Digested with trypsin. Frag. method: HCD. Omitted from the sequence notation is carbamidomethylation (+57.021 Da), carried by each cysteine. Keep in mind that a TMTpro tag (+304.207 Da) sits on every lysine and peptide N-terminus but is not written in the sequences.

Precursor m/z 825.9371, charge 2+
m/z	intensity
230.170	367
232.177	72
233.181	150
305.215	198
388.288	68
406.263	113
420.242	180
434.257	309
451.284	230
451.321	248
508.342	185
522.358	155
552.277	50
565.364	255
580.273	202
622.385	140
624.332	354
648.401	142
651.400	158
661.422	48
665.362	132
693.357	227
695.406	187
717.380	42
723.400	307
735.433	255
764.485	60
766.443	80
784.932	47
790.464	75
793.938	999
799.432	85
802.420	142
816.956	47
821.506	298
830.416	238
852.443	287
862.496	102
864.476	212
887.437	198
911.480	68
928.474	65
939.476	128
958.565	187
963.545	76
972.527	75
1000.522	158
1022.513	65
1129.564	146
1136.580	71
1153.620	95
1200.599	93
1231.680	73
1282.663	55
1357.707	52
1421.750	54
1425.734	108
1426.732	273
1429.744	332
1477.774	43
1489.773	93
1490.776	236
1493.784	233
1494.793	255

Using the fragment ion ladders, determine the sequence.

For the precursor at m/z 825.9371 in charge state 2+, the neutral mass is 1649.860 Da.

From the C-terminus, the y series, with water plus one proton (19.018) as its origin:
y1 451.321: +432.303 = K(+304.21)
y2 508.342: +57.021 = G
y3 565.364: +57.022 = G
y5 799.432: +234.068 = a gap, perhaps M(+15.99) + S
y6 928.474: +129.042 = E
Step from the final y ion to the whole peptide (MH+): 722.39 = residues not identified by this step

b series, reading in from the N-terminus, initial value a proton (1.007):
b1 434.257: +433.250 = E with the terminal +304.21
b2 624.332: +190.075 = W(+3.99)
b3 723.400: +99.068 = V
b4 852.443: +129.043 = E
b5 939.476: +87.033 = S

Joining the ladders at b 939.476 and y 565.364: 147.03 = M(+15.99)

matched_peptide = EW[Trp->Kynurenin]VESM[Oxidation]GGK; calculated_mass = 1649.858 Da.

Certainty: very likely, 90%
Peak identities: 793.938 [precursor-CH4SO 2+], 624.332 [b2], 434.257 [b1], 723.400 [b3], 852.443 [b4], 565.364 [y3], 735.433 [y5-CH4SO], 451.321 [y1], 864.476 [y6-CH4SO], 305.215 [intact tag], 695.406 [a3], 508.342 [y2], 648.401 [y4-CH4SO], 939.476 [b5], 406.263 [a1], 1153.620 [y8-CH4SO], 1200.599 [y8-NH3], 799.432 [y5], 963.545 [y7-CH4SO], 911.480 [a5], 928.474 [y6], 1022.513 [b6-CH4SO]